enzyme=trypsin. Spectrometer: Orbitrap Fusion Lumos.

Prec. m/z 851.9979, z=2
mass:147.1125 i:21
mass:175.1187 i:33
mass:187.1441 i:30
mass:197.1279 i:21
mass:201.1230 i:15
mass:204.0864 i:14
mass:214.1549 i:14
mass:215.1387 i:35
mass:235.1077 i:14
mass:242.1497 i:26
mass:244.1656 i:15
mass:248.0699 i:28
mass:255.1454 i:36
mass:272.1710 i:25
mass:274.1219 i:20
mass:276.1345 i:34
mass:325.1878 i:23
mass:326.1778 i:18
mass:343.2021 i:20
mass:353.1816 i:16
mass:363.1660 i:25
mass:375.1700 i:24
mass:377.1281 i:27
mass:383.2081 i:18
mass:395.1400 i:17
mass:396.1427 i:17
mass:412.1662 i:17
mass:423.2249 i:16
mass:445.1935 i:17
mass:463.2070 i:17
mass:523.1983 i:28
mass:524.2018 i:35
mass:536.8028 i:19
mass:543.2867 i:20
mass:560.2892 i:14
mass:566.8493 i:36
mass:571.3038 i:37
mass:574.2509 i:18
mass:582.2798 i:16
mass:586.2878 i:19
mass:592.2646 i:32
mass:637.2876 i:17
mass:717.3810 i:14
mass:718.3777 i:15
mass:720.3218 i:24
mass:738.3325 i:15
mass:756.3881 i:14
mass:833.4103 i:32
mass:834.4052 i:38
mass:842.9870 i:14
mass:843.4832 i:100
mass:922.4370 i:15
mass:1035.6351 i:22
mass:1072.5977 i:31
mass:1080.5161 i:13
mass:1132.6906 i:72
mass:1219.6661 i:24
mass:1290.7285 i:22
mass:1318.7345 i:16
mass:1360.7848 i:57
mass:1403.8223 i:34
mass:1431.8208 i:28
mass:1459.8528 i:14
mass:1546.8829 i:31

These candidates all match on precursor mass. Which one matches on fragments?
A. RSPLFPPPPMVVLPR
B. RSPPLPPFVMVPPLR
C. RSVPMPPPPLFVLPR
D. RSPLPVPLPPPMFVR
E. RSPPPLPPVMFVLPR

Choice C, RSVPMPPPPLFVLPR. Totals of matched b and y ions: 7 for A, 4 for B, 15 for C, 3 for D and 9 for E.

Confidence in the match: 99%
Peak identities: 175.1187 is y1+, 197.1279 is internal VP, 255.1454 is y2-NH3+, 272.1710 is y2+, 383.2081 is b7++, 423.2249 is b8-NH3++, 536.8028 is b10++, 566.8493 is y10++, 571.3038 is b5+, 842.9870 is prec-H2O++, 843.4832 is prec-NH3++, 1035.6351 is y9+, 1072.5977 is b10+, 1132.6906 is y10+, 1219.6661 is b11+, 1318.7345 is b12+, 1360.7848 is y12+, 1403.8223 is a13+, 1431.8208 is b13+, 1459.8528 is y13+, 1546.8829 is y14+